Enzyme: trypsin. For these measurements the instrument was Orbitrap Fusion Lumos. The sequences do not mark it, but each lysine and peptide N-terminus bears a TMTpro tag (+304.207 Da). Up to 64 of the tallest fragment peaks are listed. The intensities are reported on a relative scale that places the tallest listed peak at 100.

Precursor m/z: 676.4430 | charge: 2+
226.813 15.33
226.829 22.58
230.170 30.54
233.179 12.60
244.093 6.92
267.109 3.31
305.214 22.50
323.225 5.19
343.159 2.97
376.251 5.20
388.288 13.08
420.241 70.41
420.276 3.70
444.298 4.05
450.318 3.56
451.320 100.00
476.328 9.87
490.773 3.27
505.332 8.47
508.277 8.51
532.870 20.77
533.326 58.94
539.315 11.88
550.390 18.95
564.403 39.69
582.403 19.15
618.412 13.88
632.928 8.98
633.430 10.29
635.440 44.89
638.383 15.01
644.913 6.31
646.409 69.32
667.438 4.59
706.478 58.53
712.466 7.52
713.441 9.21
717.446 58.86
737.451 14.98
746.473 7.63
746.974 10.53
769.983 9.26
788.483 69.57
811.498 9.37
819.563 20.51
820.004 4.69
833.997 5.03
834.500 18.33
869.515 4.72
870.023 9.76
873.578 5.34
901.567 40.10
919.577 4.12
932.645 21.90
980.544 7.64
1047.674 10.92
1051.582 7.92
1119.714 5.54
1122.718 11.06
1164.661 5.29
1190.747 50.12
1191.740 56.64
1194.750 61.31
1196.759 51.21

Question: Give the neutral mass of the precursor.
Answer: The expression (m/z − 1.00728) × 2 evaluates to 1350.871 Da.

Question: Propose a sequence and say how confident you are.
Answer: DLIAALK
P(correct): 99%

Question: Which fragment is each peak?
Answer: y1+ (451.320), b1+ (420.241), b5+ (788.483), b3+ (646.409), b2+ (533.326), b4+ (717.446), y4+ (706.478), y3+ (635.440), b6+ (901.567), y2+ (564.403), cleaved tag (305.214), y6+ (932.645), y5+ (819.563), a3+ (618.412), a2+ (505.332), a6+ (873.578), precursor-H2O++ (667.438)